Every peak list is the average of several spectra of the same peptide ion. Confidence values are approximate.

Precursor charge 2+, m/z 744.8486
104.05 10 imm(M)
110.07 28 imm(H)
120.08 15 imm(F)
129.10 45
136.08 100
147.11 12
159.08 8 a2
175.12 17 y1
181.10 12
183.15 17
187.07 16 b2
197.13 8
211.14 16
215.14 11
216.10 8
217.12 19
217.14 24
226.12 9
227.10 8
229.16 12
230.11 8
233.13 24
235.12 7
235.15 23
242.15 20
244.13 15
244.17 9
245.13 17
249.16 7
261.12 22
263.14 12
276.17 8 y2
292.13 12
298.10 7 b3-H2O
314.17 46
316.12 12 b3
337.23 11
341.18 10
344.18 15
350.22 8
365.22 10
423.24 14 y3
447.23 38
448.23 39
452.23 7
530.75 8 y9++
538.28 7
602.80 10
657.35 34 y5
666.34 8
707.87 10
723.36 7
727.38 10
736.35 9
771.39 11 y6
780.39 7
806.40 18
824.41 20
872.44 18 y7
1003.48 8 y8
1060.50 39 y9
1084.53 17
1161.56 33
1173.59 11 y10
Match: GEEIGMTNPHFTR (prob. 0.99)
Modifications: none
Calculated mass: 1487.6827 Da
Intensity explained: 24%
Source protein: Trehalose-6-phosphate hydrolase (treC, P28904)
Taxon: Escherichia coli
Residues whose order the peaks leave open: G1-E2, P9-H10

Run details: Sample species: Escherichia coli. The technique used to fragment the peptides was HCD.